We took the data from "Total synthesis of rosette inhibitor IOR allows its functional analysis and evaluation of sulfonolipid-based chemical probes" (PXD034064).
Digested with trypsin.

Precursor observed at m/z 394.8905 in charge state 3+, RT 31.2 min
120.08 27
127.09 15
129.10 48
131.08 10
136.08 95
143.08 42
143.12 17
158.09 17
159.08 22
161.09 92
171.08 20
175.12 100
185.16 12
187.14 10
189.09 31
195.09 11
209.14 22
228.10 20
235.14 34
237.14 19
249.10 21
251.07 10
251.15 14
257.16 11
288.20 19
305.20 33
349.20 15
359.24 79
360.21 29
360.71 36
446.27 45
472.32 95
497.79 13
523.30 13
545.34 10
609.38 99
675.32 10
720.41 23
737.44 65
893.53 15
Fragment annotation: internal-TG-CO = 131.08, y1-NH3 = 158.09, internal-TG = 159.08, a2 = 161.09, b2-H2O = 171.08, y1 = 175.12, b2 = 189.09, internal-HL = 251.15, y2 = 288.20, y5^2+ = 305.20, y3 = 359.24, y6-NH3^2+ = 360.71, y4 = 472.32, y9^2+ = 497.79, y5 = 609.38, y6-NH3 = 720.41, y6 = 737.44, y8 = 893.53
Peptide candidates:
1. TSTGVQHLALR: almost certain
PTMs: none
Formula: C50H87N17O16
Theoretical neutral mass: 1181.6517 Da
Mass error: -1.7 ppm
Matched intensity: 59%
Cleavages seen: 8 of 10
Species: Salpingoeca rosetta
Precursor neutral mass: 1181.650 Da